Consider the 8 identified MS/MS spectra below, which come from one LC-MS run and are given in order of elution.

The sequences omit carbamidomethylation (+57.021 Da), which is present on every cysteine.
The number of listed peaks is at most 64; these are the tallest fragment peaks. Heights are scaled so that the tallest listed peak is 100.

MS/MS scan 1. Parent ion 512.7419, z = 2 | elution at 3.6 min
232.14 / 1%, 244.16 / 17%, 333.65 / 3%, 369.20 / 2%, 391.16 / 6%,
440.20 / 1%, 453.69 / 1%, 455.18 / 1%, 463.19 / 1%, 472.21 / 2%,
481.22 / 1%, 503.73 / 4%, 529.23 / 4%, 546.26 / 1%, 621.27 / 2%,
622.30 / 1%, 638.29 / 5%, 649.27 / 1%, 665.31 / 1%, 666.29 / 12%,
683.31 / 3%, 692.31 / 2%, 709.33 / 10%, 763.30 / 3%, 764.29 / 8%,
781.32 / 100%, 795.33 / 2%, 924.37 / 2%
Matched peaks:
244.16 y2+ +PK
472.21 b4+
529.23 b5+ +G
666.29 b6+ +H
333.65 b6++
781.32 b7+ +D
391.16 b7++
455.18 b4-NH3+
649.27 b6-NH3+
763.30 b7-H2O+
764.29 b7-NH3+
638.29 a6+
503.73 precursor-H2O++
Proposed sequence: RGEEGHDPK (prob. 99%)
Mass error: -4.0 ppm
Protein: Heterogeneous nuclear ribonucleoprotein A3 (HNRNPA3, P51991)
Stretches of unproven order: R1-E4, P8-K9

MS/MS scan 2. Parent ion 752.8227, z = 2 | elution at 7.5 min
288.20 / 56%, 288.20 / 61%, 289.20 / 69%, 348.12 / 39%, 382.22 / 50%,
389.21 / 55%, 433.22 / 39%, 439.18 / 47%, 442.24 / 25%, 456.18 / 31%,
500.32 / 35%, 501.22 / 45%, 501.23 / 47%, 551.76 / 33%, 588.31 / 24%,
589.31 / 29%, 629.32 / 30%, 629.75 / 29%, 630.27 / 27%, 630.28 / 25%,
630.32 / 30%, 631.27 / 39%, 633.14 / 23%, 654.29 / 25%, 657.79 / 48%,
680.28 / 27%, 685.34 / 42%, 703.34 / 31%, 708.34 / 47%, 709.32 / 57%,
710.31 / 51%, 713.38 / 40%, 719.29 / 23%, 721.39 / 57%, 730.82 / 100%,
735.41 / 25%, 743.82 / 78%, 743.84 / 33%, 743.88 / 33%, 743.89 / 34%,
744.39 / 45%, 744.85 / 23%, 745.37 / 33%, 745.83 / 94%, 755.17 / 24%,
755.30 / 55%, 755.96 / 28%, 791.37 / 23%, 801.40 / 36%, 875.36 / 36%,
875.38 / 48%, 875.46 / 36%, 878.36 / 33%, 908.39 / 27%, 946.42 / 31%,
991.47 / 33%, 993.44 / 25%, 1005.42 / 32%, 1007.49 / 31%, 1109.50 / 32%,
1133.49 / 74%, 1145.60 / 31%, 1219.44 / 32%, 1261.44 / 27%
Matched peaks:
288.20 y2+ +LR
588.31 y5+ +GQD
703.34 y6+ +D
875.38 y8+ +GD
1133.49 y10+ +EE
501.23 b5+
630.27 b6+ +E
685.34 y6-H2O+
743.82 precursor-H2O++
Proposed sequence: GGEKEEGDDGQDLR (prob. 90%)
Mass error: -8.6 ppm
Protein: A-kinase anchor protein 13 (AKAP13, Q12802)
Stretches of unproven order: G1-K4, G7-D8, G10-D12, L13-R14

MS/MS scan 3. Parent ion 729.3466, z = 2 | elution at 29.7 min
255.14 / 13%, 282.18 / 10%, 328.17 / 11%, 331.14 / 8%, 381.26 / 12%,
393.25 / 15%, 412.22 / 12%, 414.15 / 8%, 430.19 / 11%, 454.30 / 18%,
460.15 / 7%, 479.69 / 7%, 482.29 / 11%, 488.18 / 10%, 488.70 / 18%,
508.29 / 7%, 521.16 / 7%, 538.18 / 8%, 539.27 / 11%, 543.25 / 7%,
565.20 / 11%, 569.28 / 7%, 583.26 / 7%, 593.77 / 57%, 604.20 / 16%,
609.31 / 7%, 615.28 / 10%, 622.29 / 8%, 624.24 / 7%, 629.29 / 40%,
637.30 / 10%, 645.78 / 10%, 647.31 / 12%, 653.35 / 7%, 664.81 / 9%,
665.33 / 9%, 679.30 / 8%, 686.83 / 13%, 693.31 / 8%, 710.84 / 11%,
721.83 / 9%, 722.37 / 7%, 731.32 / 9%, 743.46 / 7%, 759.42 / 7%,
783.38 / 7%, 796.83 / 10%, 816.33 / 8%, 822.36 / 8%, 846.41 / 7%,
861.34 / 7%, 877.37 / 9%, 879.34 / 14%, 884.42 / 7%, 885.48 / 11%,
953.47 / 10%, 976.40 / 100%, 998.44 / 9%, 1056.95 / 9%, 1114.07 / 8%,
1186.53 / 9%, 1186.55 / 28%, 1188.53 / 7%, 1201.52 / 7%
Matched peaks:
879.34 y8+
976.40 y9+ +P
488.70 y9++
1186.53 y11+ +PL
593.77 y11++
629.29 y12++ +A
482.29 b5+
861.34 y8-H2O+
479.69 y9-H2O++
454.30 a5+
282.18 internal-APL
604.20 internal-PSSCGD
Proposed sequence: LSAPLPSSCGDPEK (prob. 90%)
Mass error: -5.6 ppm
Protein: E3 ubiquitin-protein ligase RNF31 (RNF31, Q96EP0)
Stretches of unproven order: L1-S2, P4-L5, S7-K14

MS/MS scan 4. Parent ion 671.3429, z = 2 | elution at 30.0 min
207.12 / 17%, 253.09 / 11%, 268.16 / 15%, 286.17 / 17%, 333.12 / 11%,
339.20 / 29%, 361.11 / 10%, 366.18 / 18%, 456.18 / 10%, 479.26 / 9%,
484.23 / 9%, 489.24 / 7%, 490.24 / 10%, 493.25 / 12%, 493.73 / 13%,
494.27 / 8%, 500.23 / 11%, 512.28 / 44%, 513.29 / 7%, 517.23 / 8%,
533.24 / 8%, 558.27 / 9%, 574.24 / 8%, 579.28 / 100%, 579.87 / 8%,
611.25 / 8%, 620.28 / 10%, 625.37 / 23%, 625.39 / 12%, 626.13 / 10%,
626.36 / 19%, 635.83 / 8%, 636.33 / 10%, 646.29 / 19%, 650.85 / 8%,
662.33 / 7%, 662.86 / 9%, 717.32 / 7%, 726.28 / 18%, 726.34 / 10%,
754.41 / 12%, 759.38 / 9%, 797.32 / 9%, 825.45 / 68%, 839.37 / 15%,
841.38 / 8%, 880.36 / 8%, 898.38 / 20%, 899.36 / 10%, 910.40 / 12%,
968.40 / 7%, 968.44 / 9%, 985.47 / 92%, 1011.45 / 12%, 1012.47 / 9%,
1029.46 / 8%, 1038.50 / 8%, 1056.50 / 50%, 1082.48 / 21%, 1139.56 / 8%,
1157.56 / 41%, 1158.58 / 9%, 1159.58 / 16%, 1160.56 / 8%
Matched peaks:
512.28 y4+
625.37 y5+ +L
754.41 y6+ +E
825.45 y7+ +A
985.47 y8+ +C
493.25 y8++
1056.50 y9+ +A
1157.56 y10+ +T
579.28 y10++
635.83 y11++ +I
286.17 b3+ +AIT
517.23 b5+ +AC
717.32 b7+ +AE
484.23 b9++ +LH
1082.48 b10+ +D
494.27 y4-H2O+
968.44 y8-NH3+
1038.50 y9-H2O+
1139.56 y10-H2O+
268.16 b3-H2O+
339.20 b4-H2O+
662.33 precursor-H2O++
253.09 internal-HD
333.12 internal-TAC
366.18 internal-LHD
479.26 internal-LHDL
Proposed sequence: AITACAELHDLK (prob. 99%)
Mass error: -3.4 ppm
Protein: Paladin (PALD1, Q9ULE6)
Stretches of unproven order: L11-K12

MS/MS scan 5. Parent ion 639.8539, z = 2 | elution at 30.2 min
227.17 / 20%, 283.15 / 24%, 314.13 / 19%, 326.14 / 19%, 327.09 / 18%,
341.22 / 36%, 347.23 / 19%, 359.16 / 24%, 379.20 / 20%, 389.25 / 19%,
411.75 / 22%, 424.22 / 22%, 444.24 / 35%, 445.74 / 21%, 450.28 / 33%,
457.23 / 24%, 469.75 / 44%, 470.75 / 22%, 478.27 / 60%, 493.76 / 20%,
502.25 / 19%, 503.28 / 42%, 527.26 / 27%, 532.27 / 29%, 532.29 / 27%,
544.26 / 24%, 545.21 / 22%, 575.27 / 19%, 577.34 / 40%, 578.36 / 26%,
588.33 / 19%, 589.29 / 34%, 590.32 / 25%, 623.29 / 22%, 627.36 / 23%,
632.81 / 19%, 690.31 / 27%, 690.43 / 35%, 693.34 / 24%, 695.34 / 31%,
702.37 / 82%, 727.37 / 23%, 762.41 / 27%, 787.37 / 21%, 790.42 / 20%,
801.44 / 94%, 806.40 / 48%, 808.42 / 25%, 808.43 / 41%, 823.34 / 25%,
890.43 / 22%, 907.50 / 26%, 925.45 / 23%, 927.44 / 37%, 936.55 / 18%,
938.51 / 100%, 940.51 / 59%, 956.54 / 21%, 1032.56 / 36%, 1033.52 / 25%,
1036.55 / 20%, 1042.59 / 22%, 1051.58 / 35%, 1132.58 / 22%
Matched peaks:
532.27 y5+
589.29 y6+ +G
702.37 y7+ +I
801.44 y8+ +V
938.51 y9+ +H
469.75 y9++
1051.58 y10+ +I
341.22 b3+ +NII
478.27 b4+ +H
577.34 b5+ +V
690.43 b6+ +I
1033.52 b10+
457.23 y4-H2O+
450.28 a4+
Proposed sequence: NIIHVIGGNDVK (prob. 99%)
Mass error: -12.5 ppm
Protein: Protein mono-ADP-ribosyltransferase PARP14 (PARP14, Q460N5)
Stretches of unproven order: N1-I2, G8-D10, V11-K12

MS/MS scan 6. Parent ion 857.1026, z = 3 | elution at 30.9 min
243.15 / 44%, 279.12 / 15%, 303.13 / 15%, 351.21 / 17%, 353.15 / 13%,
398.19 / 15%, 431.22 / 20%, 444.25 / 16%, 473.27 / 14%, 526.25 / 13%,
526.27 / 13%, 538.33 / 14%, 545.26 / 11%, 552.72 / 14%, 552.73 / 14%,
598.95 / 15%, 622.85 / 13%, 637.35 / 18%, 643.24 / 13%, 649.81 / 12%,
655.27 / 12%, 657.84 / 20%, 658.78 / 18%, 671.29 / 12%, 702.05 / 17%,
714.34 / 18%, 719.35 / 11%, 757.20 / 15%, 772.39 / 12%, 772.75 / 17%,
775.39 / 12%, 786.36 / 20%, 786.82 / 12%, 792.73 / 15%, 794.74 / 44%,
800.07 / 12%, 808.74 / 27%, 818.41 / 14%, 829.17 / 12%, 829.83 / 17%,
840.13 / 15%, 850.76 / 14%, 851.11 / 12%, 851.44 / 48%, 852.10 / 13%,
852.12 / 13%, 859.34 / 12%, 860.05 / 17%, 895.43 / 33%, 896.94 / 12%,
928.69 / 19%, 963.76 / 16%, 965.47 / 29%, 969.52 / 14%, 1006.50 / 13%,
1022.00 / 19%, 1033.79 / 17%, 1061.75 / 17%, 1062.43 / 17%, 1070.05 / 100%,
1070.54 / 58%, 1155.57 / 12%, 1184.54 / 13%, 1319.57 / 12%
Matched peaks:
1184.54 y10+
786.36 y13++ +HHL
1070.05 y18++
303.13 b3+ +TSN
431.22 b4+ +K
772.39 b7+ +PLM
895.43 b15++
1155.57 b20++
526.25 y9-H2O++
851.11 precursor-H2O+++
851.44 precursor-NH3+++
Proposed sequence: TSNKPLMIIHHLDECPHSQALK (prob. 90%)
Mass error: -3.2 ppm
Protein: Anterior gradient protein 2 homolog (AGR2, O95994)
Stretches of unproven order: T1-N3, P5-M7, H10-L12, D13-C15, P16-A20, L21-K22

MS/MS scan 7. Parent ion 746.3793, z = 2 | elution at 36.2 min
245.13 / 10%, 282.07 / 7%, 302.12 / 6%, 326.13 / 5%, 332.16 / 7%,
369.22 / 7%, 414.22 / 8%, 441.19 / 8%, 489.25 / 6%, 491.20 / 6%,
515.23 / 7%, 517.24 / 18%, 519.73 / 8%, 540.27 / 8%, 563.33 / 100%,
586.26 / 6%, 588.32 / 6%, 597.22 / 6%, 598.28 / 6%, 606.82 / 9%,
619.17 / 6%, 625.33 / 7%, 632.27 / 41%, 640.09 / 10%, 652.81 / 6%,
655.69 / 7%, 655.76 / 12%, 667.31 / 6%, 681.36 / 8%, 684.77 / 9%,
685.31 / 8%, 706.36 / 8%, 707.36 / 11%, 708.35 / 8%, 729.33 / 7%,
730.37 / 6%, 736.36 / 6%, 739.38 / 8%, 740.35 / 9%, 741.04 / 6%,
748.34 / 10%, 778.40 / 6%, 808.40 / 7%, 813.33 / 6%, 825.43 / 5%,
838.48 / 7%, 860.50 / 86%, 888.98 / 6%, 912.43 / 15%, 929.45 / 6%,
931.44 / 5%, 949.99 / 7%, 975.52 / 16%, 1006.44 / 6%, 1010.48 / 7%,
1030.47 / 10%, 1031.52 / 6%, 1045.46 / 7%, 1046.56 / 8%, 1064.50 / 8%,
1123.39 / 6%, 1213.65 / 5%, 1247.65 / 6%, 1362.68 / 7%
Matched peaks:
369.22 y3+ +PPR
563.33 y5+ +PP
860.50 y8+ +PSI
975.52 y9+ +D
1046.56 y10+ +A
1247.65 y12+ +SN
332.16 b3+ +MIS
517.24 b5+ +NA
632.27 b6+ +D
729.33 b7+ +P
929.45 b9+ +SI
912.43 b9-NH3+
489.25 a5+
Proposed sequence: MISNADPSIPPPPR (prob. 99%)
Mass error: -7.4 ppm
Protein: Epidermal growth factor receptor kinase substrate 8 (EPS8, Q12929)
Stretches of unproven order: M1-I2, S8-I9, P12-R14

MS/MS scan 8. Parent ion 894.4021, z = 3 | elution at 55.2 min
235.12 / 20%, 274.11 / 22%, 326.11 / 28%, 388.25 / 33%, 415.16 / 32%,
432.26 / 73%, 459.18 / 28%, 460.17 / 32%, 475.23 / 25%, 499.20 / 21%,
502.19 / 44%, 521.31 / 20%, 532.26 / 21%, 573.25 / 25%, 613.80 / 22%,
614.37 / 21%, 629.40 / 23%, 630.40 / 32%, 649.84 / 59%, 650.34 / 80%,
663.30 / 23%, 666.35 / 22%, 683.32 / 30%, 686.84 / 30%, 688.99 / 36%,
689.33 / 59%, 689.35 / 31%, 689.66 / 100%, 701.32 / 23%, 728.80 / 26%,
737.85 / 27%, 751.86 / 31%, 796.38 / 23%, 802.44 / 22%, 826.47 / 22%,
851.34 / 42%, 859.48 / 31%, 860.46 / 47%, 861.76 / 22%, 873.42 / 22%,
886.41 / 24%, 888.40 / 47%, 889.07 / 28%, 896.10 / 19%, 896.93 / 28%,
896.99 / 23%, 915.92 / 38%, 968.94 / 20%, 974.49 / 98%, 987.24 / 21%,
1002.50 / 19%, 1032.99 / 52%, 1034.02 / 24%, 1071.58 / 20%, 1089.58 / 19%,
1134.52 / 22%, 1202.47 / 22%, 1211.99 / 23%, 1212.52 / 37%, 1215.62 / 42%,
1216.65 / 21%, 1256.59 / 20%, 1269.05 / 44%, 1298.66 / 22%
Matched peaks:
388.25 y4+
629.40 y7+ +AVA
432.26 y9++ +PH
686.84 y13++
915.92 y17++
1032.99 y19++ +PH
415.16 b4+
502.19 b5+ +S
851.34 b8+ +DPH
728.80 b13++
326.11 b3-H2O+
888.40 precursor-H2O+++
Proposed sequence: (-17.03)-QTMASDPHSLEEFCSDPHAVAGALK (prob. 90%)
Mass error: -2.0 ppm
Stretches of unproven order: Q1-A4, P7-H8, S9-E12, C14-D16, P17-H18, A19-A21, G22-K25

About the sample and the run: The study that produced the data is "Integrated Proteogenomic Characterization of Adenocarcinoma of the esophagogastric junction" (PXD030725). Sample source (organism): Homo sapiens. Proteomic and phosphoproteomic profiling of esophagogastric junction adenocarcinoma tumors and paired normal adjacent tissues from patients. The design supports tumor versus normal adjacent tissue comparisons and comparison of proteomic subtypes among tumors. Protease for the digest: trypsin. Acquisition instrument: autoflex.